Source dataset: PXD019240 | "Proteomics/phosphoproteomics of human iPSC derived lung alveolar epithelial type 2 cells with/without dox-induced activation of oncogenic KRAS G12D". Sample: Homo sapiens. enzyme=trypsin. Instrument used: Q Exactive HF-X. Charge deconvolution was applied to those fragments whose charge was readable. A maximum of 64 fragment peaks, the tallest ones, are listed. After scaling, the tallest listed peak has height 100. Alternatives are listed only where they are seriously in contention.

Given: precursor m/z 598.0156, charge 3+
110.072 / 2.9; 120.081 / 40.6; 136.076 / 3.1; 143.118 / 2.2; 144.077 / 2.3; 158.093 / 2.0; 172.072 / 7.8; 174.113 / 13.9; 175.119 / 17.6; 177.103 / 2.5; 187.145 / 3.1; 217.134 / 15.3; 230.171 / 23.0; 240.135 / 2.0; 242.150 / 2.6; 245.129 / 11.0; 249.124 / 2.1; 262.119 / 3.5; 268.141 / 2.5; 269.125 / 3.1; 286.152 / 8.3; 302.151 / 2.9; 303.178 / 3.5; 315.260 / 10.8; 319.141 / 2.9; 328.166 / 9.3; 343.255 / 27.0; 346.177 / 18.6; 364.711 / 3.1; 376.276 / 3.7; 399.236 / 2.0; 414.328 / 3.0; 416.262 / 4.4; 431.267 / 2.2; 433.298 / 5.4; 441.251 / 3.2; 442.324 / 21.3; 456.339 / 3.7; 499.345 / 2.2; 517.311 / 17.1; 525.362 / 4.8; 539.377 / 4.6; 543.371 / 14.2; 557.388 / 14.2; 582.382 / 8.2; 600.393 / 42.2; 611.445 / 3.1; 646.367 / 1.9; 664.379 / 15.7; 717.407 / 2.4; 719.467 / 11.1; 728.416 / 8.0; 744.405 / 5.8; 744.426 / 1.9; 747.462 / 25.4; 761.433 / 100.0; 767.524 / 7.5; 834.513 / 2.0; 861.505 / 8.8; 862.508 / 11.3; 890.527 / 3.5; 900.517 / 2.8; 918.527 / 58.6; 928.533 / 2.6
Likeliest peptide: [+229.1629]-IVTGFNGIPFTIQR
Assignment confidence: 99%
Modified residues: a TMT 6/10/11-plex tag on the N-terminus
Calculated monoisotopic mass: 1791.0246 Da
Share of listed intensity explained: 82%
Bond coverage: 13 of 13
From protein: Serine/threonine-protein phosphatase 4 regulatory subunit 2 (PPP4R2, Q9NY27)
Location: 90-103
Protein's organism: Homo sapiens
Measured neutral mass: 1791.025 Da
Order not shown by the fragments: none
Interpreted peaks:
immonium F	120.08
int NG-CO	144.08
y1-NH3	158.09
int NG	172.07
y1	175.12
int PF-CO	217.13
intact tag	230.17
int IQ	242.15
int PF	245.13
int FT	249.12
int FN	262.12
y2-NH3	286.15
y2	303.18
a1	315.26
int GFN	319.14
int PFT-H2O	328.17
b1	343.26
int PFT	346.18
y3-NH3	399.24
a2	414.33
y3	416.26
b2	442.32
y4	517.31
b3-H2O	525.36
b3	543.37
b4-H2O	582.38
b4	600.39
y5-H2O	646.37
y5	664.38
a5	719.47
y6-NH3	744.41
b5	747.46
y6	761.43
b6	861.51
a7	890.53
b7-H2O	900.52
b7	918.53